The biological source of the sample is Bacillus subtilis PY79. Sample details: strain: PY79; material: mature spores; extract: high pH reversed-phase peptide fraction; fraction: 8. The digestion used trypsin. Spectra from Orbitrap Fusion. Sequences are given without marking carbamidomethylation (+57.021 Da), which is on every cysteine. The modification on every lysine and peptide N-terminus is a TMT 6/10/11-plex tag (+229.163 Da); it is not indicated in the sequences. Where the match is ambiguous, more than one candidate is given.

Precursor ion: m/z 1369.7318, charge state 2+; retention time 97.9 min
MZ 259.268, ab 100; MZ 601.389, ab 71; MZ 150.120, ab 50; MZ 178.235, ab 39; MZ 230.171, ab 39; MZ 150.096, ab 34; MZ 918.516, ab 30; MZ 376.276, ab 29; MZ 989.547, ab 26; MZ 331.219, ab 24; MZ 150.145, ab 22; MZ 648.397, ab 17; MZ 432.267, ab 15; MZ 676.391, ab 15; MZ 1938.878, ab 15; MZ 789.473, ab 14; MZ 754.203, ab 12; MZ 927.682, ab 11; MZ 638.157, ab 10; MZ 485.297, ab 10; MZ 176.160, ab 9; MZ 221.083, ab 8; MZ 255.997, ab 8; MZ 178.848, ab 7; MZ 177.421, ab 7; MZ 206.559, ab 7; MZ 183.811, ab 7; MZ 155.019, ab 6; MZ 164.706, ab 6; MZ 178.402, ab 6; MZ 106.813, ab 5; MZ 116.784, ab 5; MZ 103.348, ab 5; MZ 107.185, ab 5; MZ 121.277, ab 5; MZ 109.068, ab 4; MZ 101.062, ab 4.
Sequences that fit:
1) TTPFIEAVTFFNSPGGNQPQK (0.90)
Modified residues: only the fixed ones; Formula: C120[13C]8H194N28[15N]2O36; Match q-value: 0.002; From protein: Uncharacterized FAD-linked oxidoreductase YgaK (ygaK, Q796Y5); Location: 284-304; Taxon: Bacillus subtilis
Peak identities:
y1	376.276
y3	601.389
b1	331.219
b2	432.267
b4	676.391
b5	789.473
b6	918.516
b7	989.547
a4	648.397
cleaved tag	230.171